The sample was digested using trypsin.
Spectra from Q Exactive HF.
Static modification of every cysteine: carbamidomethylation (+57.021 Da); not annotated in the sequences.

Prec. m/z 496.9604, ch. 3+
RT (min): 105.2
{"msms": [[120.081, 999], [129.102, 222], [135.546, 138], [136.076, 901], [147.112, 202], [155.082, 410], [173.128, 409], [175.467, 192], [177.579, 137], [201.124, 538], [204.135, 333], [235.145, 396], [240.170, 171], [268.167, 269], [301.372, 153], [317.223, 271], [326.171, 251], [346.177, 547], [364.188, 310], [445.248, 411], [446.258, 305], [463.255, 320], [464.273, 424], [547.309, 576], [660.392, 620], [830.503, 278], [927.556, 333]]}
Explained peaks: y(1)-H2O at 129.102; Imm-Y at 136.076; y(1) at 147.112; int. PG at 155.082; int. TV-CO at 173.128; int. TV at 201.124; y(2) at 204.135; a(2) at 235.145; int. PGI at 268.167; y(3) at 317.223; b(3)-H2O at 346.177; b(3) at 364.188; b(4)-H2O at 445.248; y(4) at 446.258; b(4) at 463.255; y(9) 2+ at 464.273; y(5) at 547.309; y(6) at 660.392; y(8) at 830.503; y(9) at 927.556
Top candidate: VYTVVPGILTELGK [almost certain]
PTMs: none
Error: -0.4 ppm
Explained intensity: 80%
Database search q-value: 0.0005